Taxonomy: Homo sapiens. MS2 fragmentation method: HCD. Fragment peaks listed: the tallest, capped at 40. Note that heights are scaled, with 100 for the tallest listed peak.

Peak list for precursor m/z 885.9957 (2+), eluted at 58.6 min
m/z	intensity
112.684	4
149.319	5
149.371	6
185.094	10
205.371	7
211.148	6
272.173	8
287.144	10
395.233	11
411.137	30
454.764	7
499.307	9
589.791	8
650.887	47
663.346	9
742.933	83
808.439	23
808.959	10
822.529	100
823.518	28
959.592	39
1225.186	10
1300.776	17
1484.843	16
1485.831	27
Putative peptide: (+42.01)-LMPSPIMHPLILNPR, probability 99%
Modified residues: acetylation on the N-terminus
Chemical formula: C81H135N21O19S2
Mass error: +4.7 ppm
Share of listed intensity explained: 73%
Protein: Transcription factor ETV6 (ETV6, P41212)
Protein's organism: Homo sapiens
Precursor neutral mass: 1769.977 Da
Order not shown by the fragments: P3-S4, P5-M7, P9-I11, L12-N13, P14-R15
Fragment matches:
112.684	4	?
149.319	5	?
149.371	6	?
185.094	10	PS internal
205.371	7	?
211.148	6	PI internal
272.173	8	y2
287.144	10	b2
395.233	11	PSPI internal
411.137	30	?
454.764	7	?
499.307	9	y4
589.791	8	?
650.887	47	y11^2
663.346	9	b6-H2O
742.933	83	y13^2
808.439	23	y14^2
808.959	10	?
822.529	100	y7
823.518	28	?
959.592	39	y8
1225.186	10	?
1300.776	17	y11
1484.843	16	y13
1485.831	27	?